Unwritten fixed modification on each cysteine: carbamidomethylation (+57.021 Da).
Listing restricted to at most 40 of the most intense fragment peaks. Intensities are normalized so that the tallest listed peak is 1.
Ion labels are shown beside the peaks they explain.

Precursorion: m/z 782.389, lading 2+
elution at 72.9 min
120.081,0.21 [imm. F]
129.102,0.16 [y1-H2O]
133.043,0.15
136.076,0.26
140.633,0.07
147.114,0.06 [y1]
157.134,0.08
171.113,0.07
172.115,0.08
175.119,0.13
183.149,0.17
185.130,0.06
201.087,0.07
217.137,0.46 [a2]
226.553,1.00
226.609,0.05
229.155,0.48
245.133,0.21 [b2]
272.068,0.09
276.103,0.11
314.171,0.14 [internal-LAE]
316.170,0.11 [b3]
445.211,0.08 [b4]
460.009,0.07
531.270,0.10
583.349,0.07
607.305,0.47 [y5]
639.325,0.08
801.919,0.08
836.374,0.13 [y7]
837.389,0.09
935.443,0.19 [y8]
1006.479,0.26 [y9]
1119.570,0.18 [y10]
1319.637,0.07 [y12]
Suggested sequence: MLAELAVNDPESFK (99%)
Mods: none; Calculated mass: 1562.7650 Da; Intensity explained: 45%; Bonds covered: 8 of 13; Protein match: Large ribosomal subunit protein bL20 (rplT, A0AAE5XDI4); Residues: 93-106; Organism: Fervidobacterium changbaicum

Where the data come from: This one is from Fervidobacterium changbaicum. Experimental condition: strain: CBS-1; genome: CP026721. The proteins underwent trypsin digestion. Mass spectrometer used: Orbitrap Exploris 480.